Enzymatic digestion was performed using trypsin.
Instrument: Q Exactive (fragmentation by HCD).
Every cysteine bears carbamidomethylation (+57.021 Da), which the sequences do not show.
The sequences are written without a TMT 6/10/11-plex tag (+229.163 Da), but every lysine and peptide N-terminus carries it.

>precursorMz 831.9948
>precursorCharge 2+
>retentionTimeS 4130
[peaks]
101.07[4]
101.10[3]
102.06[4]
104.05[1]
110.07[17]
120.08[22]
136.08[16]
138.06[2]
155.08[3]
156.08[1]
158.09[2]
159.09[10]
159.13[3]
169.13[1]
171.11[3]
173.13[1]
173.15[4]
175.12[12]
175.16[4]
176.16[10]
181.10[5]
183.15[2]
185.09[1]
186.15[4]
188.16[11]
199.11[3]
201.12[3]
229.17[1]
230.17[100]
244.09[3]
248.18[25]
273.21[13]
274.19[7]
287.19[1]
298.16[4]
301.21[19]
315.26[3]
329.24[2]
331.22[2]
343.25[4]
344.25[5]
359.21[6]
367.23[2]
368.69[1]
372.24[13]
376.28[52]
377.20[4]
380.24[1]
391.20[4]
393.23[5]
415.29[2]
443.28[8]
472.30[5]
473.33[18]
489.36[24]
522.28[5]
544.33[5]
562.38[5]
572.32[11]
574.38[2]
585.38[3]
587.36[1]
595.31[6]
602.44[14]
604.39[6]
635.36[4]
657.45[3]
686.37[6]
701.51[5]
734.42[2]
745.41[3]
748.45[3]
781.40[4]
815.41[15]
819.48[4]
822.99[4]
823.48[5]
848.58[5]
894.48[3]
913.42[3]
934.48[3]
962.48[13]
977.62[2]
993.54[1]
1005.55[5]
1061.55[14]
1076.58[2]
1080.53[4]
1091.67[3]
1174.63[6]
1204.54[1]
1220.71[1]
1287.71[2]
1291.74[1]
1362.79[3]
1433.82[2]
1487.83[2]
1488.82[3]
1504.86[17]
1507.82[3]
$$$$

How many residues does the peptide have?
11 residues.

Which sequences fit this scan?
AAAENEFVLLK (0.99)

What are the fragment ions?
y1 376.28 | y2 489.36 | y3 602.44 | y4 701.51 | y5 848.58 | y6 977.62 | y7 1091.67 | y8 1220.71 | y9 1291.74 | y10 1362.79 | b1 301.21 | b2 372.24 | b3 443.28 | b4 572.32 | b5 686.37 | b6 815.41 | b7 962.48 | b8 1061.55 | b9 1174.63 | b10 1287.71 | a1 273.21 | a2 344.25 | a3 415.29 | a4 544.33 | a7 934.48 | precursor-H2O++ 822.99 | precursor-NH3++ 823.48 | imm E 102.06 | imm F 120.08 | cleaved tag 230.17